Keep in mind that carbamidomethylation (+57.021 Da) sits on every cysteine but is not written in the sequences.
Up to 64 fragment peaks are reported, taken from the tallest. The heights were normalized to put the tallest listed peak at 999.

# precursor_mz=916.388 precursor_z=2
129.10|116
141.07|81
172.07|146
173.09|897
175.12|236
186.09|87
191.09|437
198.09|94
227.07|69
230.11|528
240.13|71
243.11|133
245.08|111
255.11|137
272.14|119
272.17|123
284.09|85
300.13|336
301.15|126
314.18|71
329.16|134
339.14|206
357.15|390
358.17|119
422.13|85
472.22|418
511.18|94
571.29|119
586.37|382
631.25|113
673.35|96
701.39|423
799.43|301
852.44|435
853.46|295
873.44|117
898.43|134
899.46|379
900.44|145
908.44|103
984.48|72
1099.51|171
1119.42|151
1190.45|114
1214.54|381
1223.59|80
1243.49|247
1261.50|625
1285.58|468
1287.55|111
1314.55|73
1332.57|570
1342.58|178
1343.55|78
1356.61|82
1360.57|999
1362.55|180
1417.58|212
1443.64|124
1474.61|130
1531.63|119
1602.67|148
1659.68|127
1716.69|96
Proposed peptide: EDGSSAADDRDAAVGGGAGGP 99%
Modified residues: none
Chemical formula: C70H110N24O34
Calculated monoisotopic mass: 1830.7616 Da
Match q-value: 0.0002
Organism: Streptomyces rimosus
Stretches of unproven order: E1-D2, G3-S4, R10-D11
Ion assignments: {"internal GGG": 172.07, "y2+": 173.09, "internal GGA": 186.09, "b2-H2O+": 227.07, "y3+": 230.11, "internal GGGA": 243.11, "b2+": 245.08, "internal DR": 272.14, "b3-H2O+": 284.09, "y4+": 301.15, "y5+": 358.17, "y7+": 472.22, "y8+": 571.29, "b13++": 631.25, "y12+": 984.48, "y13+": 1099.51, "b11+": 1119.42, "b12+": 1190.45, "y14+": 1214.54, "b13-H2O+": 1243.49, "b13+": 1261.50, "y15+": 1285.58, "a14+": 1332.57, "b14-NH3+": 1343.55, "y16+": 1356.61, "b14+": 1360.57, "b15+": 1417.58, "y17+": 1443.64, "b16+": 1474.61, "b17+": 1531.63, "b18+": 1602.67, "b19+": 1659.68, "b20+": 1716.69}

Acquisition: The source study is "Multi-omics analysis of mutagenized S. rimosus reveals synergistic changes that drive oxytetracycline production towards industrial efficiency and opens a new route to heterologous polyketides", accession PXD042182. Sampled organism(s): Streptomyces rimosus subsp. rimosus. Sample conditions: material: cells. Proteolytic enzyme: trypsin. These spectra were measured on Q Exactive HF. Charge deconvolution was applied to those fragments whose charge was readable.